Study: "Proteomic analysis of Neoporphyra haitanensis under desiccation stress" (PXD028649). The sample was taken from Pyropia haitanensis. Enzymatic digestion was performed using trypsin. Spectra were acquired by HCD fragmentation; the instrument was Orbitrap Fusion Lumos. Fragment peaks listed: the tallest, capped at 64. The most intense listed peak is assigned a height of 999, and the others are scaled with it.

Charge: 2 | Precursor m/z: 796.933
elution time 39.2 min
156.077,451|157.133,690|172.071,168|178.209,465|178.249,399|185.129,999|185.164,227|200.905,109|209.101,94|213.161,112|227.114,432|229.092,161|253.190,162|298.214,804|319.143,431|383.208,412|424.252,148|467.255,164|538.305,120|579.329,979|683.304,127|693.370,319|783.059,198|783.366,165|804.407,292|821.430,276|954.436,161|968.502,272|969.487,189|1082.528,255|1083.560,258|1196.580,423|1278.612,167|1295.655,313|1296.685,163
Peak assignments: 156.077 y1+, 157.133 a2+, 185.129 b2+, 185.164 int IV-CO, 213.161 int IV, 227.114 y2+, 229.092 int NN, 298.214 b3+, 383.208 y4+, 579.329 y6+, 693.370 y7+, 804.407 y8-NH3+, 821.430 y8+, 968.502 y9+, 1082.528 y10+, 1196.580 y11+, 1278.612 y12-NH3+, 1295.655 y12+
Best hit: AIIVNNFQNPVGVAH (confident, 99%)
Molecular formula: C72H113N21O20; Matched intensity: 68%; Backbone bonds with an ion: 11 of 14; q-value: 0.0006; Protein: Uncharacterized protein (I4F81_008494, A0ACC3C7D0); Location: 184-198; Observed mass: 1591.851 Da; Residues whose order the peaks leave open: A1-I2, P10-V11, G12-V13